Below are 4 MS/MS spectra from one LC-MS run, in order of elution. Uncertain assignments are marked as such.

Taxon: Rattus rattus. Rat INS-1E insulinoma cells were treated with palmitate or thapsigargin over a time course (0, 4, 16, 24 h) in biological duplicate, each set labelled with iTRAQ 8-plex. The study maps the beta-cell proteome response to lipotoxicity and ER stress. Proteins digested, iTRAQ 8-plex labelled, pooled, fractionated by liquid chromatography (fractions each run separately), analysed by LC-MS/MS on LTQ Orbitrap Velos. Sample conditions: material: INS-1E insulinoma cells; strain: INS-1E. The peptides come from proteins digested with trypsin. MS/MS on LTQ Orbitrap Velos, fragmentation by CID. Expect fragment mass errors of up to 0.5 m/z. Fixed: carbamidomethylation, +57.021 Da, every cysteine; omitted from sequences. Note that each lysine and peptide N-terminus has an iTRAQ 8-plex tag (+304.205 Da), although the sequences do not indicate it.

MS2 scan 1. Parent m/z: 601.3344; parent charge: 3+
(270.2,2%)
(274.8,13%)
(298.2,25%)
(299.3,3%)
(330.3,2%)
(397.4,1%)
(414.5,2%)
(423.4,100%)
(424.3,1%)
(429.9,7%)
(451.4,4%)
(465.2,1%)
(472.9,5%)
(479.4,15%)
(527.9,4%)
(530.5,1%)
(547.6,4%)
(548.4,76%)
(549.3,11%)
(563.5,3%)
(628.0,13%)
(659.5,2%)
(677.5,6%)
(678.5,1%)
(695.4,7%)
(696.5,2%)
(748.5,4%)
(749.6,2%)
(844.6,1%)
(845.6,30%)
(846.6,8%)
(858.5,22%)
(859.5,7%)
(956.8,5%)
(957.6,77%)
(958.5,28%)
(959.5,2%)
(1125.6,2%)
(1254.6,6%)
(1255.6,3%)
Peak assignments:
y(1): 451.4
y(4): 748.5
y(5): 845.6
y(5)++: 423.4
y(6)++: 472.9
b(4): 695.4
b(5): 858.5
b(5)++: 429.9
b(6): 957.6
b(6)++: 479.4
b(7)++: 527.9
b(8): 1125.6
b(8)++: 563.5
y(3)-H2O: 659.5
y(5)-H2O++: 414.5
y(2)++ or b(3)++: 274.8
b(3) or y(2): 548.4
b(9)++ or y(8)++: 628.0
b(4) isotope: 696.5
y(4) isotope: 749.6
y(5) isotope: 846.6
b(5) isotope: 859.5
b(6) isotope: 958.5
Candidate peptides:
* AGN[+0.9840]FYVPAEPK - low

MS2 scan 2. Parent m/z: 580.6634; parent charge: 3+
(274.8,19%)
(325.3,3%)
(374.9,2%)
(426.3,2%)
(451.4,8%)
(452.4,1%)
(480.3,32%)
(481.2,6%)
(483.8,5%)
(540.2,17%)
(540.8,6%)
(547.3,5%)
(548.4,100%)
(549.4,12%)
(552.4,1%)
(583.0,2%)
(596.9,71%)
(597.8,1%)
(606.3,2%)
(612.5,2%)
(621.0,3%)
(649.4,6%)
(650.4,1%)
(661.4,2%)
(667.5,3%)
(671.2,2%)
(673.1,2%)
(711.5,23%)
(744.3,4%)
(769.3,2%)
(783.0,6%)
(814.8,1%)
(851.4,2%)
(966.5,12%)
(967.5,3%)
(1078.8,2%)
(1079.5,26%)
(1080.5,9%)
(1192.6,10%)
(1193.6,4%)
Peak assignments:
y(1): 451.4
y(2): 548.4
y(2)++: 274.8
b(4): 851.4
b(5): 966.5
b(5)++: 483.8
b(6): 1079.5
b(6)++: 540.2
b(7): 1192.6
b(7)++: 596.9
y(1) isotope: 452.4
y(2) isotope: 549.4
b(5) isotope: 967.5
b(6) isotope: 1080.5
b(7) isotope: 1193.6
Candidate peptides:
* DW[+31.9898]NVDLIPK - moderate

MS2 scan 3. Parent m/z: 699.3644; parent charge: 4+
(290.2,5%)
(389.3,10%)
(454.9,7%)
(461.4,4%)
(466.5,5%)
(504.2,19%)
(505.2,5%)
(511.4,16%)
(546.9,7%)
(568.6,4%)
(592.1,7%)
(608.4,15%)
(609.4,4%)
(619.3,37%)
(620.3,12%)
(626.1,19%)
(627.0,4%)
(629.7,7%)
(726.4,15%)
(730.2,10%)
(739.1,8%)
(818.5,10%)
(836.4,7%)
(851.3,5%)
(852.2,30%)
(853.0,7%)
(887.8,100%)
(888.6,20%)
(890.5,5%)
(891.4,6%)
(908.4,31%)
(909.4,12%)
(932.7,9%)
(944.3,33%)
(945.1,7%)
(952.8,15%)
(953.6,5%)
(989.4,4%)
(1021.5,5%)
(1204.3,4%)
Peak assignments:
y(2): 290.2
y(3): 389.3
y(4): 504.2
y(5): 619.3
y(7): 908.4
y(7)++: 454.9
y(8): 1021.5
y(8)++: 511.4
y(9)++: 546.9
y(15)++: 932.7
b(2): 461.4
b(3): 608.4
b(5): 818.5
b(8)++: 626.1
b(10)++: 739.1
b(12)++: 852.2
b(13)++: 887.8
b(14)++: 944.3
y(7)-H2O: 890.5
y(7)-NH3: 891.4
y(4) isotope: 505.2
b(3) isotope: 609.4
y(5) isotope: 620.3
y(7) isotope: 909.4
Candidate peptides:
* GVFPLLYREPPEAIW[+31.9898]ADDVDR - high

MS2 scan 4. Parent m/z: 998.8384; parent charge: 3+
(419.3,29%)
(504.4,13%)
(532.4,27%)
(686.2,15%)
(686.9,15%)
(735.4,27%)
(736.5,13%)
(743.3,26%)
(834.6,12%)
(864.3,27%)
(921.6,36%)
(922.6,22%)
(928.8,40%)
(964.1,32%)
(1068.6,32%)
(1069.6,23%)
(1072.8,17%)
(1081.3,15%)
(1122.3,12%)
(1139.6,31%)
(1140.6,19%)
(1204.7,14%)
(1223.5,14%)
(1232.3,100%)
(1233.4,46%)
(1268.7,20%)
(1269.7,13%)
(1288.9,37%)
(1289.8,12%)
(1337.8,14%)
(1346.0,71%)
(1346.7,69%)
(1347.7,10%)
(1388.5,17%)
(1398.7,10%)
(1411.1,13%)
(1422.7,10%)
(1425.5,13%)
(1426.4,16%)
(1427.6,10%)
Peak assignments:
y(6): 735.4
y(7): 834.6
y(8): 921.6
y(9): 1068.6
y(10): 1139.6
y(11): 1268.7
y(21)++: 1232.3
y(22)++: 1288.9
b(1): 419.3
b(2): 532.4
b(12)++: 864.3
b(13)++: 928.8
b(14)++: 964.1
b(16)++: 1081.3
b(21)++: 1346.0
b(22)++: 1411.1
a(2): 504.4
y(6) isotope: 736.5
y(8) isotope: 922.6
y(9) isotope: 1069.6
y(10) isotope: 1140.6
y(11) isotope: 1269.7
Candidate peptides:
* NLPQYVSNELLEEAFSVFGQVER with a sodium ion in place of a proton (+21.982 Da) (unlocalised) - low